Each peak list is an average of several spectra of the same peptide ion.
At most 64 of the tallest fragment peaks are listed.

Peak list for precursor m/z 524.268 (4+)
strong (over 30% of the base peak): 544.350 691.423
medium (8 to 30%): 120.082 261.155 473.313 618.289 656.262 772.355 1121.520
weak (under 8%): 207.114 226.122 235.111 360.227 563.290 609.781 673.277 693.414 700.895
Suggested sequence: FSTQVKDEEGNPAFALVNK, secure, 99%
Mods: none | Molecular formula: C93H144N24O31 | Calculated mass: 2093.0429 Da | Intensity explained: 87% | Backbone bonds with an ion: 9 of 18
Peak labels:
691.423,y(6)
544.350,y(5)
618.289,b(11)^2
261.155,y(2)
473.313,y(4)
120.082,imm F
1121.520,b(10)
360.227,y(3)
207.114,a(2)
235.111,b(2)
563.290,b(5)
609.781,b(11)-NH3^2

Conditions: Sample species: Zea mays. Fragment ions were generated by CID.